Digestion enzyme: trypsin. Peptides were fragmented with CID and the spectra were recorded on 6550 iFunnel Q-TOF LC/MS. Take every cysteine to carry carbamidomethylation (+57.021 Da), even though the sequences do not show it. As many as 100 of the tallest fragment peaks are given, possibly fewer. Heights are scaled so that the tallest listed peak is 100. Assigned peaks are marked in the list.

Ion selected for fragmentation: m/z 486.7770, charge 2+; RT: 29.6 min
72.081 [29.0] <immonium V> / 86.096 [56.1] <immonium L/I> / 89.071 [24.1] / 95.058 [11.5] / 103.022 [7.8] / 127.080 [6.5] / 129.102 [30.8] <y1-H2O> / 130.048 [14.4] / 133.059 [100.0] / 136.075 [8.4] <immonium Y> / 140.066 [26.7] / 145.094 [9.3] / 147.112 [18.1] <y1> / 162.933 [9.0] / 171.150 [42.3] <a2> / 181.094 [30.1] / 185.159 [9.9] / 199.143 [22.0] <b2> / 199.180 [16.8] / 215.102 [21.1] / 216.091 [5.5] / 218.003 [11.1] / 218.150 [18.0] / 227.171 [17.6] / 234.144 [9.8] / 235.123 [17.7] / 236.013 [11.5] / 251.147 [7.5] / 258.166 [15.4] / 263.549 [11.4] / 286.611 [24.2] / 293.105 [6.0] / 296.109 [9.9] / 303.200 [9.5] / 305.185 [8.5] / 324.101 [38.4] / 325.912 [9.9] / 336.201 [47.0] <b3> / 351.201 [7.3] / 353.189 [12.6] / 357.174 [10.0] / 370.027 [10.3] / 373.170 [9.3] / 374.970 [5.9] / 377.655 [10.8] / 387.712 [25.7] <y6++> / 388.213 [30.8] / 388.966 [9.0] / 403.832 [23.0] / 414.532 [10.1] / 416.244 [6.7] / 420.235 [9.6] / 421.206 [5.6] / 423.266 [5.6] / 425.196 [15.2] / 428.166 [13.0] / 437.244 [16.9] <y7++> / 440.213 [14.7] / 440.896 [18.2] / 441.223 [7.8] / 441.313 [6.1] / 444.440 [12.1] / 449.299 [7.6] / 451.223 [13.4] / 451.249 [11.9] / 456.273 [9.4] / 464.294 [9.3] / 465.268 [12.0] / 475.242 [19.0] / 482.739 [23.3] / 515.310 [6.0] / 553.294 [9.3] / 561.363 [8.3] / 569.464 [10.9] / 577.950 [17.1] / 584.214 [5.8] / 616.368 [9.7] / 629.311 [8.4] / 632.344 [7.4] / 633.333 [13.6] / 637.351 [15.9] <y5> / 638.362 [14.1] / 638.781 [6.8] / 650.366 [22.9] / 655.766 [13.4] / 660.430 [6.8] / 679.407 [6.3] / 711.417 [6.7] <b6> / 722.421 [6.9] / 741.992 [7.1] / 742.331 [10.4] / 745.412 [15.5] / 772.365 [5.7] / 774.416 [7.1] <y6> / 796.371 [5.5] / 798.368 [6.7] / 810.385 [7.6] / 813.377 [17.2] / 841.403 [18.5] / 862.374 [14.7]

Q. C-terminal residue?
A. Lysine, K.

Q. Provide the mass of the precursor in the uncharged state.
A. 971.539 Da; that is (m/z − 1.00728) times 2.

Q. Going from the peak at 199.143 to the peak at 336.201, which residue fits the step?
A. Subtraction gives 137.058, which matches the residue mass of histidine (H) (137.059).

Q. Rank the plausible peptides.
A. VVHIYVDK (prob. 0.98)

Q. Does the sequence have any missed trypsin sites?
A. No missed cleavages.

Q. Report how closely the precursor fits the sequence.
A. The computed m/z is 486.7793; the error is therefore -4.7 ppm.

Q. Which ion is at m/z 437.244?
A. The signal at m/z 437.244 corresponds to y7++, namely the last 7 residues (VHIYVDK), charge 2+.